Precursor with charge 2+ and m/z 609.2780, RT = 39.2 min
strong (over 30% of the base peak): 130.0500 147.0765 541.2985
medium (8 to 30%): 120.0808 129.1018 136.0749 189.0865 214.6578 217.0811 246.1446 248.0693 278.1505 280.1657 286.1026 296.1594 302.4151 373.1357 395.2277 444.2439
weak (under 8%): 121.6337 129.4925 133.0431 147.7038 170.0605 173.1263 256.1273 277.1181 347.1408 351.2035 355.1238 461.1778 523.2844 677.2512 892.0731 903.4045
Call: DTSC[Carbamidomethyl]VNPPTVQ
Confidence in the match: 99%
Other candidates: none close
Mods: carbamidomethylation on C4
Molecular formula: C49H80N14O20S
Error: +1.7 ppm
Matched intensity: 71%
Neutral mass: 1216.541 Da
Cleavage: one end was not made by the enzyme
Peaks accounted for: 541.2985 = y5+, 147.0765 = y1+, 130.0500 = y1-NH3+, 246.1446 = y2+, 444.2439 = y4+, 395.2277 = int. PPTV, 278.1505 = int. PPT-H2O, 296.1594 = int. PPT, 217.0811 = b2+, 189.0865 = a2+, 248.0693 = int. SC[Carbamidomethyl], 286.1026 = b3-H2O+, 133.0431 = C(cam) immonium, 461.1778 = int. SC[Carbamidomethyl]VN, 523.2844 = y5-H2O+, 677.2512 = b6+

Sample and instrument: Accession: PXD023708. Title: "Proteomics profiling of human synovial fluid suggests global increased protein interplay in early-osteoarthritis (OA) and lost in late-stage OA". Taxon: Homo sapiens. Experimental condition: material: synovial fluid; clinical group: knee osteoarthritis. The peptides result from digestion with trypsin. Recorded with HCD fragmentation (instrument: Q Exactive HF-X).